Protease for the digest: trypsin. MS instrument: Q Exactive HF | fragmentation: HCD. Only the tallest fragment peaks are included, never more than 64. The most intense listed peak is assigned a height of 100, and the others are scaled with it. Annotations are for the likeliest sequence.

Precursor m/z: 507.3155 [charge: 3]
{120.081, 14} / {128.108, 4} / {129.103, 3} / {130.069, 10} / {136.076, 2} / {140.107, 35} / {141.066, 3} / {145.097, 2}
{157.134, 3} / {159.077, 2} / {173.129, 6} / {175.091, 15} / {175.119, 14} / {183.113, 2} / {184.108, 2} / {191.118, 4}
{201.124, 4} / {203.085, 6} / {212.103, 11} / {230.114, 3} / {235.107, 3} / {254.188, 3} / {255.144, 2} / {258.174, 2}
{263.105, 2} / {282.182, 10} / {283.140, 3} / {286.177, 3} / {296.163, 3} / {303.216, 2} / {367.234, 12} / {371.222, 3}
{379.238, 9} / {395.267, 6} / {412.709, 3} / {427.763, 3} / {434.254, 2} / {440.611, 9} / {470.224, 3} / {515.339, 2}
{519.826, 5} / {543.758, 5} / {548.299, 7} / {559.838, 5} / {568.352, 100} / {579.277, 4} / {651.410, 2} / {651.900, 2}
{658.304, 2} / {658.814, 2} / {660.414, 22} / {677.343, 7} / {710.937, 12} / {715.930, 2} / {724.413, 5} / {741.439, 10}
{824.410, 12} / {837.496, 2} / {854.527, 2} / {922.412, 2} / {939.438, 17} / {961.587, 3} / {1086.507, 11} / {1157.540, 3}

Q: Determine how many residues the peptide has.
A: Its length is 12 residues.

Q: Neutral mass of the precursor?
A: Computed: 1518.925 Da. Method: (m/z − 1.00728) × 3.

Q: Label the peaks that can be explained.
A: 175.119 (y1) | 515.339 (y4) | 258.174 (y4++) | 741.439 (y6) | 371.222 (y6++) | 854.527 (y7) | 427.763 (y7++) | 519.826 (y8++) | 568.352 (y9++) | 379.238 (y9+++) | 660.414 (y10++) | 440.611 (y10+++) | 710.937 (y11++) | 201.124 (b2) | 724.413 (y6-NH3) | 837.496 (y7-NH3) | 559.838 (y9-NH3++) | 651.410 (y10-H2O++) | 651.900 (y10-NH3++) | 183.113 (b2-H2O) | 367.234 (b3-H2O) | 173.129 (a2) | 254.188 (int. K[+56.0262]P-CO) | 282.182 (int. K[+56.0262]P) | 286.177 (int. TK[+56.0262]) | 395.267 (int. PK[+56.0262]I)

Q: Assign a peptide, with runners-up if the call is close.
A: VTK[+56.0262]PK[+56.0262]IPEAIRR
Estimated confidence: 90%